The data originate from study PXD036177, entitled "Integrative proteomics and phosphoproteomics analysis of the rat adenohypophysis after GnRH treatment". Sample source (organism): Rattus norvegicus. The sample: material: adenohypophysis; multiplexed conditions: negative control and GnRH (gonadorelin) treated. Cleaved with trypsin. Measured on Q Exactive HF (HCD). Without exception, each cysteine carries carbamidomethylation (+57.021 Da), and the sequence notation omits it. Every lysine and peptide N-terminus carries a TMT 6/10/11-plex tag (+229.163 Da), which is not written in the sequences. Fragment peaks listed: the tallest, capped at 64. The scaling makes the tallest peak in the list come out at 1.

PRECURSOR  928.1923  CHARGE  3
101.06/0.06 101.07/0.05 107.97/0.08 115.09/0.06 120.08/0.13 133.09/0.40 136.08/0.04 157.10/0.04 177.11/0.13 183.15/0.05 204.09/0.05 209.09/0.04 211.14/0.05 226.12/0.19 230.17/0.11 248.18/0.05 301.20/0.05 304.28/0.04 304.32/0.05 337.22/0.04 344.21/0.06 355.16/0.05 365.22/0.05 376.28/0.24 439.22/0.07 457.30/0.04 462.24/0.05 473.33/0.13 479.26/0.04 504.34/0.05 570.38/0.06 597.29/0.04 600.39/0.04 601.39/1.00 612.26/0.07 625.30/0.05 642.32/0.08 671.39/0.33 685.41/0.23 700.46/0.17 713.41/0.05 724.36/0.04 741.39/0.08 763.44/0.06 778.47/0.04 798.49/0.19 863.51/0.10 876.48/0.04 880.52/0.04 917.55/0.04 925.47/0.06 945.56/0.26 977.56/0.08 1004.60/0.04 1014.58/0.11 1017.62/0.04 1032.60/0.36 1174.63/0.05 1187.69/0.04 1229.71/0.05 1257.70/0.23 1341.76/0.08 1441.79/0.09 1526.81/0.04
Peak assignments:
mz,ion
376.28,y1
504.34,y2
601.39,y3
301.20,y3^2+
700.46,y4
863.51,y5
977.56,y6
1187.69,y8
1341.76,y10
671.39,y10^2+
763.44,y12^2+
344.21,b1
457.30,b2
570.38,b3
685.41,b4
798.49,b5
945.56,b6
1032.60,b7
1257.70,b9
1441.79,b11
1014.58,b7-18
1004.60,a7
1229.71,a9
183.15,internal PL-28
211.14,internal PL
226.12,internal PQ
365.22,internal PGPL
479.26,internal PGPLN
642.32,internal PGPLNY
101.07,imm Q
120.08,imm F
136.08,imm Y
230.17,tag ion
Rank 1: NLLDLFSPQPSPGPLNYVPQK [almost certain, 99%]
Molecular formula: C124[13C]8H206N28[15N]2O35 | Calculated monoisotopic mass: 2781.5471 Da | Precursor mass error: +2.9 ppm | Intensity explained: 70% | Backbone bonds with an ion: 16 of 20 | Precursor neutral mass: 2781.555 Da | Order not fixed by the main ion series: P8-Q9, P10-S11, P12-G13, P14-L15